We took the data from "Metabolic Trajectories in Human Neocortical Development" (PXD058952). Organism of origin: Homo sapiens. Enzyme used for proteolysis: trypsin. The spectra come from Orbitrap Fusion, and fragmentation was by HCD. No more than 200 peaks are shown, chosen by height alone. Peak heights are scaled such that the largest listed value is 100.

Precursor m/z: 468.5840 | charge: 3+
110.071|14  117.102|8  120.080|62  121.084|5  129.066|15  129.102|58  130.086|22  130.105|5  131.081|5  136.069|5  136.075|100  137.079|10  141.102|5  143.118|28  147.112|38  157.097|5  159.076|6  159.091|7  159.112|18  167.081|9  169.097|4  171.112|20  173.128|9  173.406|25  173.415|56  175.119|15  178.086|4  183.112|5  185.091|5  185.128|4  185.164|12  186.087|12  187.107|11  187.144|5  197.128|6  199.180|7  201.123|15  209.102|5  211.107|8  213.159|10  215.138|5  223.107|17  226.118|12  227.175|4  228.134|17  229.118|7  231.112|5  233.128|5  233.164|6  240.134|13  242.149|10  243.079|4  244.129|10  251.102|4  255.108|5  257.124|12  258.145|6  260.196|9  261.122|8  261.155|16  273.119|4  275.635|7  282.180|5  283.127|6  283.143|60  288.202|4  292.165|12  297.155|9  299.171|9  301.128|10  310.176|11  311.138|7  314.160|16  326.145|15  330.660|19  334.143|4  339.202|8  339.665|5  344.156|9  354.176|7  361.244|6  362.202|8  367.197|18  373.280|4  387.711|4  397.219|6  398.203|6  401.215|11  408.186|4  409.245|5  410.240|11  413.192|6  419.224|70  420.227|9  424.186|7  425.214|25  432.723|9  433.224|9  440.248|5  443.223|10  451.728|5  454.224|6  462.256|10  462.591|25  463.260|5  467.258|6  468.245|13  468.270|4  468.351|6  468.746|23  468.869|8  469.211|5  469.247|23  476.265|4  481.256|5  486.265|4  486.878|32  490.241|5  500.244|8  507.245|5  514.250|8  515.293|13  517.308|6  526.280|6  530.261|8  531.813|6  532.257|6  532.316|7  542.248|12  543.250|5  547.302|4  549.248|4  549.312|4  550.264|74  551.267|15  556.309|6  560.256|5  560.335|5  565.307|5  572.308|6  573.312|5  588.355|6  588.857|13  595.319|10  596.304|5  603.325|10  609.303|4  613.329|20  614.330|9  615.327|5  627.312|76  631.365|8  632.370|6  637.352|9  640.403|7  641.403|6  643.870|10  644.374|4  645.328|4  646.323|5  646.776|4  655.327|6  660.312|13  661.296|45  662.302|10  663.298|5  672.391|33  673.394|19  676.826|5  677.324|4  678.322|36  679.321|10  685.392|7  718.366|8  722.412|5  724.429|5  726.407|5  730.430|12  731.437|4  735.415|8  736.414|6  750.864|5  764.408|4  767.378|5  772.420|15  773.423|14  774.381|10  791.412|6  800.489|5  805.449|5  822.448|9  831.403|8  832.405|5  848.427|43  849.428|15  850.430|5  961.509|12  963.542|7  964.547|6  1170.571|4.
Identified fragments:
m/z 129.066: b2+
m/z 129.102: y1-H2O+
m/z 130.086: y1-NH3+
m/z 130.105: y1-H2O+ M+1
m/z 131.081: y2++
m/z 147.112: y1+
m/z 244.129: y2-NH3+
m/z 255.108: int. GQS-H2O
m/z 257.124: b3+
m/z 261.155: y2+
m/z 273.119: int. GQS
m/z 275.635: y5++
m/z 299.171: int. GLQ
m/z 326.145: b4-H2O+
m/z 330.660: y6-H2O++
m/z 339.665: y6++
m/z 344.156: b4+
m/z 362.202: y3+
m/z 401.215: y4-H2O+
m/z 419.224: y4+
m/z 420.227: y4+ M+1
m/z 425.214: b5-H2O+
m/z 443.223: b5+
m/z 481.256: y9++
m/z 532.257: y5-H2O+
m/z 550.264: y5+
m/z 551.267: y5+ M+1
m/z 556.309: b6+
m/z 565.307: y11-H2O++
m/z 595.319: b7-H2O+
m/z 596.304: b7-NH3+
m/z 613.329: b7+
m/z 614.330: b7+ M+1
m/z 660.312: y6-H2O+
m/z 661.296: y6-NH3+
m/z 662.302: y6-NH3+ M+1
m/z 678.322: y6+
m/z 679.321: y6+ M+1
m/z 726.407: b8+
m/z 774.381: y7-NH3+
m/z 791.412: y7+
m/z 831.403: y8-NH3+
m/z 832.405: y8-NH3+ M+1
m/z 848.427: y8+
m/z 849.428: y8+ M+1
m/z 850.430: y8+ M+2
m/z 961.509: y9+
Proposed peptide: AGQSVIGLQMGTNK (very strong)
Elemental formula: C58H102N18O20S | Backbone bonds with an ion: 12 of 13 | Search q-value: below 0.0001 | Measured neutral mass: 1402.730 Da